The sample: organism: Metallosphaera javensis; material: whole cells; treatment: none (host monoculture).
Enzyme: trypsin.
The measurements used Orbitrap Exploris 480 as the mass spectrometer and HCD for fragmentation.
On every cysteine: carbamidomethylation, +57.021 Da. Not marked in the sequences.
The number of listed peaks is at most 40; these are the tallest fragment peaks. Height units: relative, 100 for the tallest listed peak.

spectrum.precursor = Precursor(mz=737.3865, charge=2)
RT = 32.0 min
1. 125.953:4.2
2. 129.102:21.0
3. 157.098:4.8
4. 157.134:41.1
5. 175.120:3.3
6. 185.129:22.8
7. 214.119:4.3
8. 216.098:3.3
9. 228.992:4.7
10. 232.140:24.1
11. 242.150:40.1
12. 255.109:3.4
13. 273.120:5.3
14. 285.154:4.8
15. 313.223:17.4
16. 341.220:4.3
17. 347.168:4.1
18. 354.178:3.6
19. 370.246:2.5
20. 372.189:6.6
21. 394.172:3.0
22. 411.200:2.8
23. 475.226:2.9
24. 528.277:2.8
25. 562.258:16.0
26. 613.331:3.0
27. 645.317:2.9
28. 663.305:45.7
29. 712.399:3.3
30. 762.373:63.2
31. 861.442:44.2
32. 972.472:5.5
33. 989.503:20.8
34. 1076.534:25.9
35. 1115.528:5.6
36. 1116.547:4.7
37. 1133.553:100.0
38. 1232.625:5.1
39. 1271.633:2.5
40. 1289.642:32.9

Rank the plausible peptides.
AIGVGSQVVTSQDGR
Probability correct: 99%

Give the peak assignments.
m/z 129.102: internal GV-CO
m/z 157.098: internal GV
m/z 157.134: a2
m/z 175.120: y1
m/z 185.129: b2
m/z 214.119: internal GVG
m/z 216.098: internal SQ
m/z 232.140: y2
m/z 242.150: b3
m/z 255.109: internal GSQ-H2O
m/z 273.120: internal GSQ
m/z 313.223: a4
m/z 341.220: b4
m/z 347.168: y3
m/z 372.189: internal VGSQ
m/z 475.226: y4
m/z 562.258: y5
m/z 613.331: b7
m/z 663.305: y6
m/z 712.399: b8
m/z 762.373: y7
m/z 861.442: y8
m/z 972.472: y9-NH3
m/z 989.503: y9
m/z 1076.534: y10
m/z 1133.553: y11
m/z 1232.625: y12
m/z 1271.633: y13-H2O
m/z 1289.642: y13

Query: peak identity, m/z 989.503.
Peak m/z 989.503 -> y9: the last 9 residues (QVVTSQDGR), charge 1+.

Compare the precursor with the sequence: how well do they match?
From the calculated m/z, 737.3864, an error of +0.1 ppm follows.

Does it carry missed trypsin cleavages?
None present.

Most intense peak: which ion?
Identity of m/z 1133.553: y11 - the last 11 residues (GSQVVTSQDGR), charge 1+.